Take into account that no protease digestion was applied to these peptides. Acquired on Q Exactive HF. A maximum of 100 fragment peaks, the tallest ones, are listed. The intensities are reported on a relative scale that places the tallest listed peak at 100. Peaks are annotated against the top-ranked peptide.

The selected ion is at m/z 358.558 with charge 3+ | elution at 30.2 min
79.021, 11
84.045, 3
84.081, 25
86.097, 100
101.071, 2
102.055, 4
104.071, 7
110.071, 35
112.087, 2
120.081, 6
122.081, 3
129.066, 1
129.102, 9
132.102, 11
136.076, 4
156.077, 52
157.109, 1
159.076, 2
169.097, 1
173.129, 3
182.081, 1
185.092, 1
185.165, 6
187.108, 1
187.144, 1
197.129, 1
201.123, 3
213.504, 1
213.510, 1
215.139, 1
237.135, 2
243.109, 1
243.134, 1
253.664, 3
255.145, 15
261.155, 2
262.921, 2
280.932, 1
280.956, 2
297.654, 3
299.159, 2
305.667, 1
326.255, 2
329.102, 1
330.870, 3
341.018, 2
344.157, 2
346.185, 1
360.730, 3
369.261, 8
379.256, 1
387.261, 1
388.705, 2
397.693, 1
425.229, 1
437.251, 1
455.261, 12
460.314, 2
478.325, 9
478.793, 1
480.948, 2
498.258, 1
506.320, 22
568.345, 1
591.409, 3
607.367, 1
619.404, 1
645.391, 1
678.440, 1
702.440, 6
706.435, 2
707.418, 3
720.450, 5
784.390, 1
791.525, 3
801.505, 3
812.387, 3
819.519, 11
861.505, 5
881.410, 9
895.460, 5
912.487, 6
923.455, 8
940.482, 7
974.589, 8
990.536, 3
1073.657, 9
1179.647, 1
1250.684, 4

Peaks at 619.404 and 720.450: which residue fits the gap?
The difference is 101.046, which corresponds to threonine (T), residue mass 101.048.

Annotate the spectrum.
y(1) (156.077) | y(2) (255.145) | y(4) (455.261) | y(5) (568.345) | y(7) (861.505) | y(8) (974.589) | b(3) (369.261) | b(4) (506.320) | b(4)(2+) (253.664) | b(5) (619.404) | b(6) (720.450) | b(6)(2+) (360.730) | b(7) (819.519) | y(2)-H2O (237.135) | y(4)-H2O (437.251) | y(8)-H2O(2+) (478.793) | b(6)-H2O (702.440) | b(7)-H2O (801.505) | a(2) (185.165) | a(4) (478.325) | a(5) (591.409) | a(7) (791.525) | precursor (1073.657) | TV-CO internal (173.129) | IT-CO internal (187.144) | IT-H2O internal (197.129) | TV internal (201.123) | IT internal (215.139) | Imm-L/I (86.097) | Imm-H (110.071) | Imm-R-NH3 (112.087)

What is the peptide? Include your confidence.
VIRHITVVH, probability 99%

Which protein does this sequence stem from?
Zinc finger protein 800 (ZNF800, Q2TB10, Homo sapiens), residues 534 to 542.